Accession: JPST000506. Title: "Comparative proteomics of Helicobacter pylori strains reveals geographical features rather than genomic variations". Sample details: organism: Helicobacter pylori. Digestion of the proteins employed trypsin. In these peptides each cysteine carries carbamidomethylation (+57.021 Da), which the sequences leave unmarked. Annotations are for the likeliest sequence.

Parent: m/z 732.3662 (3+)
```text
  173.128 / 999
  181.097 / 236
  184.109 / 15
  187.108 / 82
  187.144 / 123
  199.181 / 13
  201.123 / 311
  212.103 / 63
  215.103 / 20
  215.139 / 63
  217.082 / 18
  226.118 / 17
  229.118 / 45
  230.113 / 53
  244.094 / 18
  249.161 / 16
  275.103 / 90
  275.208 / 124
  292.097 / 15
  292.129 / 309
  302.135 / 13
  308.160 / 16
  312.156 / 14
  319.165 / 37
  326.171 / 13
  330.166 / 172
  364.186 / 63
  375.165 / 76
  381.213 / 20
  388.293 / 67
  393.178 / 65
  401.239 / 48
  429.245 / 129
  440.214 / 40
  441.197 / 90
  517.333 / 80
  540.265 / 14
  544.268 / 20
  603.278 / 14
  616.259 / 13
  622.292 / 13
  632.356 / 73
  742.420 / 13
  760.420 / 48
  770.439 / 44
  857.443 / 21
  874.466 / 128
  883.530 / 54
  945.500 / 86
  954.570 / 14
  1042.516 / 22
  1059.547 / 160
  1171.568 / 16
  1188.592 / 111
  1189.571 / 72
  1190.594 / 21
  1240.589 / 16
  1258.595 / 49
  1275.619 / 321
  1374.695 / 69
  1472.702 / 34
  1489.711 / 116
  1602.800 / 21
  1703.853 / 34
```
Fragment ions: y2 +KK = 275.208; y3 +I = 388.293; y4 +E = 517.333; y5 +D = 632.356; y6 +Q = 760.420; y7 +N = 874.466; y8 +A = 945.500; y9 +N = 1059.547; y10 +E = 1188.592; y11 +S = 1275.619; y12 +V = 1374.695; y13 +D = 1489.711; y14 +L = 1602.800; y15 +T = 1703.853; b2 +SL = 201.123; b3 +Y = 364.186; y6-H2O = 742.420; y7-NH3 = 857.443; y9-NH3 = 1042.516; y10-NH3 = 1171.568; y11-NH3 = 1258.595; y13-NH3 = 1472.702; a2 = 173.128; int(VS) = 187.108; int(TL-CO) = 187.144; int(QT-H2O) = 212.103; int(DV) = 215.103; int(TL) = 215.139; int(SE) = 217.082; int(LD) = 229.118; int(QT) = 230.113; int(EN) = 244.094; int(YQ) = 292.129; int(DVS) = 302.135; int(TLD-H2O) = 312.156; int(TLD) = 330.166; int(YQT-H2O) = 375.165; int(YQT) = 393.178
Top candidate: SLYQTLDVSENANQDEIKK (prob. 99%)
Mods: none
Mass error: +0.6 ppm
Share of listed intensity explained: 79%
Species: Helicobacter pylori
Order taken from the database: S1-L2